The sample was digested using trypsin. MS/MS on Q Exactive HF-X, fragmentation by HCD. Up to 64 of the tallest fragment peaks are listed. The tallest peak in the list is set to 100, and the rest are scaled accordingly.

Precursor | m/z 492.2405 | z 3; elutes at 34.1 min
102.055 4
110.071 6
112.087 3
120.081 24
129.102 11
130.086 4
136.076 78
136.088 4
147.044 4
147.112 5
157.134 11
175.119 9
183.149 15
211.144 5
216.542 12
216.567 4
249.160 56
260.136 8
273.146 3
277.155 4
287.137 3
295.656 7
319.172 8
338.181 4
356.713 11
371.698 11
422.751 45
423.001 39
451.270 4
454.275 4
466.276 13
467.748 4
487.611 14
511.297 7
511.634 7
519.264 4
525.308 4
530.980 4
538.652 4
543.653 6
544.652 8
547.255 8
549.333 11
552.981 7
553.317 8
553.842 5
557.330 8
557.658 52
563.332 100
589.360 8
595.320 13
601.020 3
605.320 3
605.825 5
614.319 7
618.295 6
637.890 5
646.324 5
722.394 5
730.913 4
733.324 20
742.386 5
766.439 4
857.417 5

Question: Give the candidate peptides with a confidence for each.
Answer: GGREFADFEYRK
Assignment confidence: secure
Next best: n/a

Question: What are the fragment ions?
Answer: 147.112 = y1, 466.276 = y3, 595.320 = y4, 742.386 = y5, 371.698 = y5++, 857.417 = y6, 547.255 = b5, 618.295 = b6, 733.324 = b7, 129.102 = y1-H2O, 130.086 = y1-NH3, 519.264 = a5, 102.055 = Imm-E, 112.087 = Imm-R-NH3, 120.081 = Imm-F, 136.076 = Imm-Y

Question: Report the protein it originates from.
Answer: Protein LSM14 homolog A (Lsm14a, Q8K2F8), residues 445 to 456.